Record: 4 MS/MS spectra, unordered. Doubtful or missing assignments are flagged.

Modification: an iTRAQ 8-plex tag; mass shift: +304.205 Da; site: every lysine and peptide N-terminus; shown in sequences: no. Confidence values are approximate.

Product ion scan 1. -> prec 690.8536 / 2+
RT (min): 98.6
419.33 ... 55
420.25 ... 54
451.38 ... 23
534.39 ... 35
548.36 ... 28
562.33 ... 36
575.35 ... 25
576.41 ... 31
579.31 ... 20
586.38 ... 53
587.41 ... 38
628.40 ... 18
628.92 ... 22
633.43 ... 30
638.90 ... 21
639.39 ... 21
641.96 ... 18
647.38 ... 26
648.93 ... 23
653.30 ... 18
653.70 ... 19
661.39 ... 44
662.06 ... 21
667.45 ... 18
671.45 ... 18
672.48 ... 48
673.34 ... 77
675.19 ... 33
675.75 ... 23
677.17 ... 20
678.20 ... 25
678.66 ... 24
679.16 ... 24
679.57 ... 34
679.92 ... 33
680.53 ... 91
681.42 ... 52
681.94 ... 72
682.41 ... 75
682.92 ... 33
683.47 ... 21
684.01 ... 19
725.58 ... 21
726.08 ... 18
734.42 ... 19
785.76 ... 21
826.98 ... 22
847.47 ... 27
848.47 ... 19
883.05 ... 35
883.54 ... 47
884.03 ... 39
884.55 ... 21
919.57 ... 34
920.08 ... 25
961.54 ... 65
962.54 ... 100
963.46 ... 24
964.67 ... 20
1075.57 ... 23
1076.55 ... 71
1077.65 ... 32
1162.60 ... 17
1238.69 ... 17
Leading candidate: DNLAEDIMR
Certainty: toss-up, 55%
Assigned peaks: {"y3": 419.33, "y6": 734.42, "y8": 961.54, "b3": 647.38, "b6": 962.54, "b7": 1075.57, "b2 or y4": 534.39, "y7 or b5": 847.47, "precursor-H2O^2+": 681.94, "b6 13C": 963.46}

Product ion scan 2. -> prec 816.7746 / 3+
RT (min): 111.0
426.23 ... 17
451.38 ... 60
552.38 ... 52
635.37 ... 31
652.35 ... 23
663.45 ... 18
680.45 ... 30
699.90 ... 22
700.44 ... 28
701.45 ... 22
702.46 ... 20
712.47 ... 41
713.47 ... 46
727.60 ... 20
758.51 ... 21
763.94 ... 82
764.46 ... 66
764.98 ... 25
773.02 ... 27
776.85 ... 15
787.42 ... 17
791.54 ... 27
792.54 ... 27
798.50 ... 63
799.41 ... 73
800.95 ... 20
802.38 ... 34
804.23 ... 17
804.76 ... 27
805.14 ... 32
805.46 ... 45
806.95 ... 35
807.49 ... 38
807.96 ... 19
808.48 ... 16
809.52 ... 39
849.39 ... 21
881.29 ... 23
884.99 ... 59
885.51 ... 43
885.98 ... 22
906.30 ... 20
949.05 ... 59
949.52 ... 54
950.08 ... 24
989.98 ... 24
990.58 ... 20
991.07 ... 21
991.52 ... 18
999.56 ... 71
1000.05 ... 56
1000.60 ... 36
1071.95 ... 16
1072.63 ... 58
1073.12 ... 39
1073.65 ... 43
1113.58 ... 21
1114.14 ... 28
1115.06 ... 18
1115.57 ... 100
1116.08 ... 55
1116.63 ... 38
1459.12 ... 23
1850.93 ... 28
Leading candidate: HSQAVEELAEQLEQTK
Certainty: very likely, 90%
Source protein: Myosin-9 (Myh9, Q62812)
Assigned peaks: {"y1": 451.38, "y2": 552.38, "y3": 680.45, "y4": 809.52, "b9^2+": 635.37, "b10^2+": 699.90, "b11^2+": 763.94, "b13^2+": 884.99, "b14^2+": 949.05, "b15^2+": 999.56, "y3-NH3": 663.45, "y4-H2O": 791.54, "b15-H2O^2+": 990.58}

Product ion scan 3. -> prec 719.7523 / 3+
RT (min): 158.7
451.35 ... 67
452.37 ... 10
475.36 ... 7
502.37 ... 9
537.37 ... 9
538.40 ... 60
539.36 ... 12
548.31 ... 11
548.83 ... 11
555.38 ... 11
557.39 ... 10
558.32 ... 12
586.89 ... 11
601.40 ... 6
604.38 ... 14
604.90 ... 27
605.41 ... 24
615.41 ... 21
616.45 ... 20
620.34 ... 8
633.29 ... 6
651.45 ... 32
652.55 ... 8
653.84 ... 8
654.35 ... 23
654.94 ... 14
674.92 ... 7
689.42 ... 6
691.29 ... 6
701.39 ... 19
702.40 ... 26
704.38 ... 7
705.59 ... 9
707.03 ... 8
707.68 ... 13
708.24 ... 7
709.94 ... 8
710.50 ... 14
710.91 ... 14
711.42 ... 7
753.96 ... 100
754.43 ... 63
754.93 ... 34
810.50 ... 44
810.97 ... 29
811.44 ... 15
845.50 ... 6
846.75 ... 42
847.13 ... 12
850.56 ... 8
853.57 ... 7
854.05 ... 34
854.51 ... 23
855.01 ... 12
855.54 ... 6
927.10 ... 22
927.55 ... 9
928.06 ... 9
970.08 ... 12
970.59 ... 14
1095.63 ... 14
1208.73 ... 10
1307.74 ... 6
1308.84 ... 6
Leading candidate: LTTDFNVIVQALSK
Certainty: very likely, 95%
Assigned peaks: {"y1": 451.35, "y2": 538.40, "y3": 651.45, "y5": 850.56, "y6^2+": 475.36, "b3": 620.34, "b7": 1095.63, "b7^2+": 548.31, "b8": 1208.73, "b8^2+": 604.90, "b9": 1307.74, "b9^2+": 654.35, "b11^2+": 753.96, "b12^2+": 810.50, "b13^2+": 854.05, "y4-H2O": 704.38, "y1 13C": 452.37, "y2 13C": 539.36, "y3 13C": 652.55}

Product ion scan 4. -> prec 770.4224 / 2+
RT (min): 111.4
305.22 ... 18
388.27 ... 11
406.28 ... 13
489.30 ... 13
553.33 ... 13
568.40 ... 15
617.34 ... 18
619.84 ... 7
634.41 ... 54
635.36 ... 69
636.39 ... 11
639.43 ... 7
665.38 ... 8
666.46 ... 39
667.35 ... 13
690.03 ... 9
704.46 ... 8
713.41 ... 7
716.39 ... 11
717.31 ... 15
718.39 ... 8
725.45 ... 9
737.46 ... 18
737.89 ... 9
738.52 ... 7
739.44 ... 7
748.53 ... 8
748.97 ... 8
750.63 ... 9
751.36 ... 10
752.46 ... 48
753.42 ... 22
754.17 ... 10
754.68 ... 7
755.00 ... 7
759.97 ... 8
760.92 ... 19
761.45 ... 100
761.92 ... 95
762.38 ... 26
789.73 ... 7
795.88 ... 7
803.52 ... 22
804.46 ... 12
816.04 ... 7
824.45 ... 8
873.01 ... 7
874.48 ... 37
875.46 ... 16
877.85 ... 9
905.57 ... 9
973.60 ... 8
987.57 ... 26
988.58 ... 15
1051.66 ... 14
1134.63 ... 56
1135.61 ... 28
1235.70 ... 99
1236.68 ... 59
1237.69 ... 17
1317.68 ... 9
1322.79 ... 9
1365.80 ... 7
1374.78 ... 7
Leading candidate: TFLASVQWQR
Certainty: near certain, 99%
Source protein: Alpha-mannosidase (Man2b1, F7FG85)
Assigned peaks: {"y3": 489.30, "y4": 617.34, "y5": 716.39, "y6": 803.52, "y7": 874.48, "y8": 987.57, "y9": 1134.63, "b1": 406.28, "b2": 553.33, "b3": 666.46, "b4": 737.46, "b5": 824.45, "b7": 1051.66, "b9": 1365.80, "b6-H2O": 905.57, "precursor-H2O^2+": 761.45, "b3 13C": 667.35, "y6 13C": 804.46, "y7 13C": 875.46, "y8 13C": 988.58, "y9 13C": 1135.61}

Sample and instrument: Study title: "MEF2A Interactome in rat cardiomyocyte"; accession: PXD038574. Taxon: Rattus norvegicus. Sample details: strain: Sprague Dawley; material: primary neonatal cardiomyocytes; treatment: anti-Flag immunoprecipitation; medium: DMEM/F12 with 10% fetal bovine serum; mixed conditions: 3 Flag-MEF2A transfected and 3 non-transfected control IPs. Peptides were produced with trypsin as the protease. Which instrument and fragmentation? Orbitrap Fusion and CID. Fragment m/z values are accurate only to about 0.5.